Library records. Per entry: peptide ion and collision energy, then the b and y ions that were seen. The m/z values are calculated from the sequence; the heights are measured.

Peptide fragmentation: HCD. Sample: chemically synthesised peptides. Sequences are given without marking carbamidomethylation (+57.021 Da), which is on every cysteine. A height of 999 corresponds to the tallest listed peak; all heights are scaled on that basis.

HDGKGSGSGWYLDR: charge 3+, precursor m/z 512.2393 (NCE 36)
1. 175.119  480 y(1)
2. 253.093  270 b(2)
3. 290.146  140 y(2)
4. 291.635  20 b(6)++
5. 310.115  50 b(3)
6. 392.173  30 b(9)++
7. 403.230  440 y(3)
8. 438.210  30 b(4)
9. 485.212  20 b(10)++
10. 495.231  30 b(5)
11. 549.254  70 y(10)++
12. 566.293  999 y(4)
13. 639.284  50 b(7)
14. 641.812  20 y(12)++
15. 699.326  20 y(13)++
16. 752.373  170 y(5)
17. 783.338  70 b(9)
18. 809.394  320 y(6)
19. 896.426  110 y(7)
20. 953.448  90 y(8)
21. 969.417  30 b(10)
22. 1040.480  20 y(9)
23. 1097.501  140 y(10)

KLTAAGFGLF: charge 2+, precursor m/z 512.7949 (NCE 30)
1. 166.086  999 y(1)
2. 242.186  20 b(2)
3. 279.170  90 y(2)
4. 336.192  20 y(3)
5. 343.234  30 b(3)
6. 345.203  30 b(7)++
7. 373.713  40 b(8)++
8. 414.271  30 b(4)
9. 485.308  50 b(5)
10. 542.330  100 b(6)
11. 689.398  80 b(7)
12. 746.420  609 b(8)
13. 859.504  410 b(9)

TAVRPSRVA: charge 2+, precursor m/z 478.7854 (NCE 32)
1. 173.092  999 b(2)
2. 272.160  150 b(3)
3. 343.209  575 y(6)++
4. 345.224  68 y(3)
5. 392.743  246 y(7)++
6. 428.262  110 b(4)
7. 529.309  178 y(5)
8. 612.346  41 b(6)
9. 685.410  575 y(6)
10. 768.448  68 b(7)
11. 784.479  68 y(7)

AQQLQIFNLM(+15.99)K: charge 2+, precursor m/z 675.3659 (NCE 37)
1. 147.113  120 y(1)
2. 200.103  999 b(2)
3. 294.148  500 y(2)
4. 328.162  579 b(3)
5. 407.232  260 y(3)
6. 521.275  280 y(4)
7. 569.304  40 b(5)
8. 668.344  380 y(5)
9. 781.428  200 y(6)
10. 829.457  90 b(7)
11. 909.486  100 y(7)
12. 1022.570  80 y(8)
13. 1150.629  30 y(9)

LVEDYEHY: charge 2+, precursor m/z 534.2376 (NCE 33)
1. 182.081  150 y(1)
2. 213.160  370 b(2)
3. 319.140  999 y(2)
4. 342.202  20 b(3)
5. 448.183  190 y(3)
6. 611.246  270 y(4)
7. 726.273  260 y(5)
8. 855.316  889 y(6)
9. 954.384  310 y(7)

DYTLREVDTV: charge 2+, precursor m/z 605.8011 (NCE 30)
1. 118.086  350 y(1)
2. 219.134  659 y(2)
3. 279.098  350 b(2)
4. 334.161  50 y(3)
5. 380.145  160 b(3)
6. 389.690  20 b(6)++
7. 416.232  30 y(7)++
8. 439.224  10 b(7)++
9. 466.756  10 y(8)++
10. 496.738  30 b(8)++
11. 547.262  110 b(9)++
12. 649.330  120 b(5)
13. 718.373  190 y(6)
14. 778.373  230 b(6)
15. 831.457  280 y(7)
16. 877.441  559 b(7)
17. 932.505  749 y(8)
18. 992.468  999 b(8)
19. 1093.516  360 b(9)

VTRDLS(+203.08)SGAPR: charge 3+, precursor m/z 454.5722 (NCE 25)
1. 175.119  310 y(1)
2. 201.123  230 b(2)
3. 244.135  220 y(5)++
4. 272.172  619 y(2)
5. 343.209  240 y(3)
6. 357.224  310 b(3)
7. 400.230  999 y(4)
8. 472.251  689 b(4)
9. 487.262  939 y(5)
10. 581.297  180 y(9)++
11. 585.336  390 b(5)

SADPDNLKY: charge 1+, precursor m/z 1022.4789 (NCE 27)
1. 274.103  30 b(3)
2. 310.176  100 y(2)
3. 371.156  20 b(4)
4. 423.260  40 y(3)
5. 486.183  30 b(5)
6. 537.303  130 y(4)
7. 600.226  180 b(6)
8. 652.330  30 y(5)
9. 713.310  519 b(7)
10. 749.383  999 y(6)
11. 841.405  60 b(8)
12. 864.410  50 y(7)

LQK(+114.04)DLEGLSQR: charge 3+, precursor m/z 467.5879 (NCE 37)
1. 175.119  320 y(1)
2. 242.150  110 b(2)
3. 303.178  80 y(2)
4. 390.210  739 y(3)
5. 484.288  60 b(3)
6. 503.294  180 y(4)
7. 560.315  999 y(5)
8. 599.315  40 b(4)
9. 689.358  260 y(6)
10. 802.442  70 y(7)
11. 917.469  110 y(8)

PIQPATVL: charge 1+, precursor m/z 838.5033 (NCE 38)
1. 132.102  20 y(1)
2. 211.144  979 b(2)
3. 231.170  100 y(2)
4. 332.218  40 y(3)
5. 339.203  999 b(3)
6. 403.255  20 y(4)
7. 436.255  120 b(4)
8. 500.308  200 y(5)
9. 507.293  50 b(5)
10. 608.340  20 b(6)

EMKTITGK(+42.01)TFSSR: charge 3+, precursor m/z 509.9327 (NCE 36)
1. 175.119  170 y(1)
2. 248.629  20 y(4)++
3. 261.090  20 b(2)
4. 262.151  80 y(2)
5. 349.183  440 y(3)
6. 490.233  60 b(4)
7. 496.251  649 y(4)
8. 597.299  999 y(5)
9. 603.317  30 b(5)
10. 704.365  30 b(6)
11. 761.386  60 b(7)
12. 767.405  70 y(6)
13. 824.426  180 y(7)
14. 925.474  70 y(8)
15. 1038.558  30 y(9)

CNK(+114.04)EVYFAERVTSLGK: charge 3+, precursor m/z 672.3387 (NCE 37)
1. 147.113  619 y(1)
2. 204.134  999 y(2)
3. 275.081  230 b(2)
4. 317.218  180 y(3)
5. 404.250  190 y(4)
6. 480.777  100 y(9)++
7. 505.298  120 y(5)
8. 517.219  190 b(3)
9. 554.311  240 y(10)++
10. 635.843  689 y(11)++
11. 646.261  60 b(4)
12. 685.377  340 y(12)++
13. 749.899  290 y(13)++
14. 760.468  100 y(7)
15. 870.968  90 y(14)++
16. 889.510  140 y(8)
17. 960.547  420 y(9)
18. 1107.616  480 y(10)
19. 1270.679  320 y(11)
20. 1369.747  140 y(12)

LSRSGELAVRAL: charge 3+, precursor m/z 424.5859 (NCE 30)
1. 132.102  20 y(1)
2. 201.123  20 b(2)
3. 229.658  20 y(4)++
4. 265.176  40 y(5)++
5. 315.664  60 b(6)++
6. 321.719  20 y(6)++
7. 357.224  30 b(3)
8. 359.240  180 y(3)
9. 372.206  20 b(7)++
10. 458.309  649 y(4)
11. 501.278  60 b(5)
12. 529.346  999 y(5)
13. 535.309  30 b(10)++
14. 536.317  70 y(10)++
15. 570.828  220 b(11)++
16. 579.833  719 y(11)++
17. 630.321  959 b(6)
18. 642.430  170 y(6)
19. 743.405  170 b(7)
20. 814.442  30 b(8)
21. 915.526  20 y(9)